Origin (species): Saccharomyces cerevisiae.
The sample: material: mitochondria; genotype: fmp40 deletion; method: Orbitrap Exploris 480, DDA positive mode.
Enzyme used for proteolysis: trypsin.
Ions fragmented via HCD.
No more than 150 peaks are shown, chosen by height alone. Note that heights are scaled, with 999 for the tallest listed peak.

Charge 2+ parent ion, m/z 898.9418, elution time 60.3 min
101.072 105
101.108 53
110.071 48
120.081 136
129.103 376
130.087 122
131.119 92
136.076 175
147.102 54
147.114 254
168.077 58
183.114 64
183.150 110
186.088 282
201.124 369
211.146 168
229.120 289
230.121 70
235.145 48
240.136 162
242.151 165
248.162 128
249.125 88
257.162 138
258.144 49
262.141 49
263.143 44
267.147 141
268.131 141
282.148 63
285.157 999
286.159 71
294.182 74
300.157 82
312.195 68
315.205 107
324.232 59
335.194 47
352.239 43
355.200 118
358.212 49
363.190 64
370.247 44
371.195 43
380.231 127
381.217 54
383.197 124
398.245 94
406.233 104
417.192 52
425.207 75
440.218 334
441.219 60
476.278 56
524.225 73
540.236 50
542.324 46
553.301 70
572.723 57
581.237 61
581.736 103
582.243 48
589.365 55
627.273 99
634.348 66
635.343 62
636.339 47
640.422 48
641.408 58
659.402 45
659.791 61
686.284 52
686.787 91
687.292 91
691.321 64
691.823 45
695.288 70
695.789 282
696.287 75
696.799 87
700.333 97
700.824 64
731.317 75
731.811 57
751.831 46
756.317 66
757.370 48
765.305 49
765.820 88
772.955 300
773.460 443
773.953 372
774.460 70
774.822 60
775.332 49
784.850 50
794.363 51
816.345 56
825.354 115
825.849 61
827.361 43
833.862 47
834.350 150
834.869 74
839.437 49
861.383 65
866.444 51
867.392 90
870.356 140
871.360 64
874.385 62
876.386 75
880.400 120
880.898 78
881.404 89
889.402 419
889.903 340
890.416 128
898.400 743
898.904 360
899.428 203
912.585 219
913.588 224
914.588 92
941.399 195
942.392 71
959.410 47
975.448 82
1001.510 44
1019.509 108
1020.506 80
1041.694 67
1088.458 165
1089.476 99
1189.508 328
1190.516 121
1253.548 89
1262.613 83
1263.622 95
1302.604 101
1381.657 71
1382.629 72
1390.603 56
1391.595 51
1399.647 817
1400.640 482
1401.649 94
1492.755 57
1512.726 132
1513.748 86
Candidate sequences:
1. QGVLPLTFANESDYDK (firm)
Modifications: none
Precursor error: +3.5 ppm
Cleavages seen: 14 of 15
Taxon: Saccharomyces cerevisiae
Precursor neutral mass: 1795.869 Da
Order not shown by the fragments: Q1-G2
Explained peaks:
- 101.072: a1+
- 101.108: immonium K
- 120.081: immonium F
- 129.103: y1-H2O+
- 130.087: y1-NH3+
- 136.076: immonium Y
- 147.114: y1+
- 168.077: b2-H2O+
- 186.088: b2+
- 257.162: a3+
- 262.141: y2+
- 267.147: b3-H2O+
- 268.131: b3-NH3+
- 285.157: b3+
- 286.159: b3+ isotope
- 294.182: int PLT-H2O
- 312.195: int PLT
- 324.232: int LPL
- 370.247: a4+
- 380.231: b4-H2O+
- 381.217: b4-NH3+
- 398.245: b4+
- 425.207: y3+
- 540.236: y4+
- 627.273: y5+
- 691.321: y12-H2O++
- 691.823: y12-H2O++ isotope
- 700.333: y12++
- 756.317: y6+
- 870.356: y7+
- 871.360: y7+ isotope
- 941.399: y8+
- 1088.458: y9+
- 1189.508: y10+
- 1190.516: y10+ isotope
- 1302.604: y11+
- 1381.657: y12-H2O+
- 1382.629: y12-NH3+
- 1399.647: y12+
- 1400.640: y12+ isotope
- 1401.649: y12+ 2nd isotope
- 1512.726: y13+